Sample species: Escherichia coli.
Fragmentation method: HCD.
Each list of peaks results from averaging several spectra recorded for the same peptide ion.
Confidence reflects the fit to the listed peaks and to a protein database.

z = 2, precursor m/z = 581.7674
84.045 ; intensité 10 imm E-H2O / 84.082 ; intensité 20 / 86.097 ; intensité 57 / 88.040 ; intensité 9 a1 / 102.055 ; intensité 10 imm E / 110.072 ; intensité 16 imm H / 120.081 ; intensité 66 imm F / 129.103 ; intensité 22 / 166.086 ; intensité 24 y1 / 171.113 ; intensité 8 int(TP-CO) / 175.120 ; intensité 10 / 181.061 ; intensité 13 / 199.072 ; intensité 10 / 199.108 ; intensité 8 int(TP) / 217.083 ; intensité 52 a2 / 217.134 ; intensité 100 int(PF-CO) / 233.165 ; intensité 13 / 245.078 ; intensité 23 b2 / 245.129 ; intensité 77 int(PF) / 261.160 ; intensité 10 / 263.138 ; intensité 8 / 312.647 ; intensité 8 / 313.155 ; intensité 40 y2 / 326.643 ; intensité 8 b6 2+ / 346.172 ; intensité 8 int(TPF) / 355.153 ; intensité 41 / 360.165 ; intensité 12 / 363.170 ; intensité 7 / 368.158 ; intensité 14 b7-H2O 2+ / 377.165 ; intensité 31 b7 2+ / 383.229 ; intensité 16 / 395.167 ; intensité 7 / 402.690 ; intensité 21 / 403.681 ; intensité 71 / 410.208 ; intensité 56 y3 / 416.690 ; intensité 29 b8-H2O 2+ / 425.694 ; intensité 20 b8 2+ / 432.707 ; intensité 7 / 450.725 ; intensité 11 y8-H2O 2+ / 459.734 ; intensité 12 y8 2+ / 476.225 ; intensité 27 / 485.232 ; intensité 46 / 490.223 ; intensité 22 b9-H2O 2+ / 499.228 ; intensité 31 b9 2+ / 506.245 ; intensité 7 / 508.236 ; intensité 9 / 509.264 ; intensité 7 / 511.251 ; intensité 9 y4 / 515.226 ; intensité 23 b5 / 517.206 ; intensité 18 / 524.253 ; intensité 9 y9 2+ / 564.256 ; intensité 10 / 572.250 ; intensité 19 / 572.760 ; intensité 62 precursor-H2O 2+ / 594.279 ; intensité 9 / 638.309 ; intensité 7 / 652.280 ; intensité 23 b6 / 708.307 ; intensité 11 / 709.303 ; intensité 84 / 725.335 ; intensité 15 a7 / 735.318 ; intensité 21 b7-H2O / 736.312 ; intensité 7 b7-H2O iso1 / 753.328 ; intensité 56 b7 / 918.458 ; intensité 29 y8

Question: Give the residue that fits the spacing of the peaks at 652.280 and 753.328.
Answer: The spacing of 101.048 matches threonine (T), whose residue mass is 101.048.

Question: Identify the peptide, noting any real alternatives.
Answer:
- DEGGRHTPFF, probability 0.99

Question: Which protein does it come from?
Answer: Elongation factor Tu 2 (tufB, P0CE48), residues 315 to 324; the same sequence is also encoded elsewhere (other genes: 1).

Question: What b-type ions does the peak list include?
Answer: b2, b5, b6, b7, b8 and b9.